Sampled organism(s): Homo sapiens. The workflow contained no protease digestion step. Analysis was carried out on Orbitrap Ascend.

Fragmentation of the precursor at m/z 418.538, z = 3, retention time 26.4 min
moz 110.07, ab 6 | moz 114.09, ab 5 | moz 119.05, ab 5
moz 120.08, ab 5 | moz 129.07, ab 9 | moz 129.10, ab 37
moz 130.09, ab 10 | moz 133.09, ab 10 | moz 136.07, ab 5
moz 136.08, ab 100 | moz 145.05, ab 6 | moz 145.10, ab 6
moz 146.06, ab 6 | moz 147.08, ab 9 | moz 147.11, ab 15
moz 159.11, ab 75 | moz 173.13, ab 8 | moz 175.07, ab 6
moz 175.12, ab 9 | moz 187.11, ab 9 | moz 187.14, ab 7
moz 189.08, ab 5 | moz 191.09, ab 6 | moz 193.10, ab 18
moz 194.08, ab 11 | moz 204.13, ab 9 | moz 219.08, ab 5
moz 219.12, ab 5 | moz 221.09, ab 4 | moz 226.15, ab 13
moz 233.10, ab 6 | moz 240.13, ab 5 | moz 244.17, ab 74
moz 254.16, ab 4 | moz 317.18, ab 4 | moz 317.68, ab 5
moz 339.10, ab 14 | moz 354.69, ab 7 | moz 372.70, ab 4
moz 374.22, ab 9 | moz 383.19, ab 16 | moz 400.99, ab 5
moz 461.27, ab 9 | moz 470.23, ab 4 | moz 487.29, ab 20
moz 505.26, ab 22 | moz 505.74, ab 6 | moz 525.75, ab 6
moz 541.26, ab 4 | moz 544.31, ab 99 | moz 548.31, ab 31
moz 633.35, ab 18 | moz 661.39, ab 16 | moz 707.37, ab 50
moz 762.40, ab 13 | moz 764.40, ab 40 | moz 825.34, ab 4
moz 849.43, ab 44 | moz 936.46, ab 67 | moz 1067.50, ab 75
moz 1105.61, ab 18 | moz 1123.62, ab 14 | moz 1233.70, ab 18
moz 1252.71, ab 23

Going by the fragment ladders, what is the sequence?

Precursor (3+) at m/z 418.538: neutral mass 1252.592 Da.

Stepping through the y ions from the C-terminus, beginning from water plus a proton (19.018):
y1 175.12: +156.10 = R
y3 374.22: +199.10 = maybe A + Q; order not shown
y4 505.26: +131.04 = M
y5 633.35: +128.09 = K
y6 762.40: +129.05 = E
y7 849.43: +87.03 = S
y8 936.46: +87.03 = S
y9 1067.50: +131.04 = M
Last y ion to MH+: 186.10 = maybe S + V; order not shown

From these steps alone: [186.10 Da]MSSEKM[199.10 Da]R.

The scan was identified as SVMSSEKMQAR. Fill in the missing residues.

186.10 Da is SV, whose residues add up to 186.100.
199.10 Da is QA, whose residues add up to 199.096.
Whole peptide: calculated 1252.590 Da, measured 1252.592.

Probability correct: 0.99
Peaks accounted for: 159.11: a2, 175.12: y1, 187.11: b2, 317.18: y5²⁺, 372.70: y6-H2O²⁺, 374.22: y3, 505.26: y4, 633.35: y5, 762.40: y6, 849.43: y7, 936.46: y8, 1067.50: y9